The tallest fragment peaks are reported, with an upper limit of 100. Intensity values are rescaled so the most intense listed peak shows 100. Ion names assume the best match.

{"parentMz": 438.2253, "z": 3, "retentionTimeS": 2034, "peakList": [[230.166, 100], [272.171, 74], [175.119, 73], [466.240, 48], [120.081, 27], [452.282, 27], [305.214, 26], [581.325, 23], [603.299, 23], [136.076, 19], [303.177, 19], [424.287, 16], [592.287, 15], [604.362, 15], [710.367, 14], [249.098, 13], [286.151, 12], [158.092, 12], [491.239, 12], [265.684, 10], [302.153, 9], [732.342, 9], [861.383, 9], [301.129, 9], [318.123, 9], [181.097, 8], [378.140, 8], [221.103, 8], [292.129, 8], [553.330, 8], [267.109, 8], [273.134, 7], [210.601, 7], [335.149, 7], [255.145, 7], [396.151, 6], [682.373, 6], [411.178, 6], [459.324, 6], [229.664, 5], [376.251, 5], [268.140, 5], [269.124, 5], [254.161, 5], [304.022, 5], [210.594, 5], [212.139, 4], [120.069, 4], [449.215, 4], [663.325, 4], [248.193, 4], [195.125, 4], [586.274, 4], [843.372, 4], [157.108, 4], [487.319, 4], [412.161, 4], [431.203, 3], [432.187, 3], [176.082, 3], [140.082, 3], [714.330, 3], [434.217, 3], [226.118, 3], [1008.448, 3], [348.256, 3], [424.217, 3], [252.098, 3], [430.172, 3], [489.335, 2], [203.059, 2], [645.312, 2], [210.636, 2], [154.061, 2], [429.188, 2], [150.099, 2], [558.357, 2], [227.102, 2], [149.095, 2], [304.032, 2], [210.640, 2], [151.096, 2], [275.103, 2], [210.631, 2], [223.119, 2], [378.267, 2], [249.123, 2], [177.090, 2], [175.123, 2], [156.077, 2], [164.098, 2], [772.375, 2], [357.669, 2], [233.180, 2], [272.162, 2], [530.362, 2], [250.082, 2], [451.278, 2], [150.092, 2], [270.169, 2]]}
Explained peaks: imm. F 120.08, imm. Y 136.08, y1-18 157.11, y1-17 158.09, y1 175.12, internal-EH-18 249.10, internal-EH 267.11, internal-HY-28 273.13, y2-17 286.15, internal-YQ 292.13, internal-HY 301.13, y4^2 302.15, y2 303.18, cleaved tag 305.21, y5-18^2 357.67, internal-EEH-18 378.14, internal-EEH 396.15, internal-EHY-18 412.16, b4^2 424.22, a1 424.29, internal-HYQ 429.19, internal-EHY 430.17, y3-17 449.22, b1 452.28, y3 466.24, a2 553.33, b2 581.33, y4-17 586.27, y4 603.30, a3 682.37, b3 710.37, y5-18 714.33, y5 732.34, y6-18 843.37, y6 861.38
Proposed peptide: [TMTpro]-FEEHYQR
Reliability: very high, 99%
Elemental formula: C53[13C]7H86N14[15N]2O17
Monoisotopic mass: 1311.6532 Da
Bond coverage: 6 of 6
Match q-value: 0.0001

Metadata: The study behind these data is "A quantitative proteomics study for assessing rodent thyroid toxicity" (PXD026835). Material from Rattus norvegicus was analysed. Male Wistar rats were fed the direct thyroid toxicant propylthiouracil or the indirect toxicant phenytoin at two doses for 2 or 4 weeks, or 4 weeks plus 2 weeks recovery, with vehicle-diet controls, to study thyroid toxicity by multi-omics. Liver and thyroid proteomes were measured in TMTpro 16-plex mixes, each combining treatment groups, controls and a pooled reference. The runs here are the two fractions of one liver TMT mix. Experimental condition: strain: Wistar (RjHan:WI), male; material: liver; fraction: 2. Protease used: trypsin. Spectra were recorded on Q Exactive HF using HCD fragmentation.